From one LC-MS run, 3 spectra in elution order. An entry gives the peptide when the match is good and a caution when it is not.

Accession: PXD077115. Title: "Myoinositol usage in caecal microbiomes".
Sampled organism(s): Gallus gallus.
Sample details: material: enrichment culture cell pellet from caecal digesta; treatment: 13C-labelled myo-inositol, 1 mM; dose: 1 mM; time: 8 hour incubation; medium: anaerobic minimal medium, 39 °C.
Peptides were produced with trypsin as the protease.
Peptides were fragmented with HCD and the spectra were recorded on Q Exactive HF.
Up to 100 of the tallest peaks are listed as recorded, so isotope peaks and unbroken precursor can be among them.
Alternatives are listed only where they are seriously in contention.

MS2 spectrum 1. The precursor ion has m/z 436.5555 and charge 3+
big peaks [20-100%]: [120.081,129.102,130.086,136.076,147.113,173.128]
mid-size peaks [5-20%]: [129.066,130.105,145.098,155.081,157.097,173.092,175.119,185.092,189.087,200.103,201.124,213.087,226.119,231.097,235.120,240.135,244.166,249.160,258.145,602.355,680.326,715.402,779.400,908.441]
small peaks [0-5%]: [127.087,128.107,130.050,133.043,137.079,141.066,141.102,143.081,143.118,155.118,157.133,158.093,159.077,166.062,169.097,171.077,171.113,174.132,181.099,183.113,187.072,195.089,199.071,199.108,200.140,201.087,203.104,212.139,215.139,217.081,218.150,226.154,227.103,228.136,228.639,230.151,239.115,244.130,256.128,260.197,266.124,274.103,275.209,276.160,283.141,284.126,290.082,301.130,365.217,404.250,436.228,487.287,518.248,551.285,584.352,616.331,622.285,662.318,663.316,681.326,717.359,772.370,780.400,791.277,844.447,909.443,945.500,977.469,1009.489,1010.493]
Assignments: no ion series assigned
Best hit: not identified

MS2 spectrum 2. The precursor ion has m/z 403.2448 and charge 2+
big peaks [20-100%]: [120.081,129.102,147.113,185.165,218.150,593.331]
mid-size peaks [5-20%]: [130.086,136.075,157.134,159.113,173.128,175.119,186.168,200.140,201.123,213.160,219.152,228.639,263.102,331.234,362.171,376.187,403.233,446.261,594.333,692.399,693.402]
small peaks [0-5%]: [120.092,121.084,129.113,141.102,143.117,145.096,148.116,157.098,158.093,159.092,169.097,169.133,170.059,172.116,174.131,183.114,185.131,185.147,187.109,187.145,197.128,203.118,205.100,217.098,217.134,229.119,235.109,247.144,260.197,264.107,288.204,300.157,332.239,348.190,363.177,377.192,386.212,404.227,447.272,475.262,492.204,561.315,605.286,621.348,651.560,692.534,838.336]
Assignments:
a2 185.165
Imm-F 120.081
y1 147.113
y5 593.331
y1-H2O 129.102
y1-NH3 130.086
b2 213.160
y3 331.234
int(FD) 263.102
int(IFD) 376.187
a2 iso1 186.168
y5 iso1 594.333
y4 446.261
y2 260.197
Imm-F iso1 121.084
int(FD-CO) 235.109
y3 iso1 332.239
int(DAL) 300.157
int(FD) iso1 264.107
int(IFD) iso1 377.192
y1 iso1 148.116
Best hit: VIFDALK (0.80)

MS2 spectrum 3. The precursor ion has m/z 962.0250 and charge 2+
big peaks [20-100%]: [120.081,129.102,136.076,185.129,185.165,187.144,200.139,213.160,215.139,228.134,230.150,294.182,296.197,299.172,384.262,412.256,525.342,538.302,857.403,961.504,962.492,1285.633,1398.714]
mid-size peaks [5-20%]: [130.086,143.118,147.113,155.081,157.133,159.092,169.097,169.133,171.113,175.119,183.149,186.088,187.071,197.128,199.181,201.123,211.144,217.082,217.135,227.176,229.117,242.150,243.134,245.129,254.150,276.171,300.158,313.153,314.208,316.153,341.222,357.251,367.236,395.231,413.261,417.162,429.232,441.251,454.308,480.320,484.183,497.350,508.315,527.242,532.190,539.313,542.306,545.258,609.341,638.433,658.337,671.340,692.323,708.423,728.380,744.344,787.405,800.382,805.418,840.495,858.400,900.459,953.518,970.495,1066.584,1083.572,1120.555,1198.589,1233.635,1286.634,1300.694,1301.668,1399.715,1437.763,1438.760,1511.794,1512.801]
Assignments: no ion series assigned
Best hit: unknown
Part of the spectrum fits: VLTLSEDSPYETLHSFISSAVAPFFK (3+, m/z 962.49): y1 147.113, b2 213.160, y2 294.182, b3 314.208, y3 441.251, y4 538.302, y5 609.341, y12 1300.694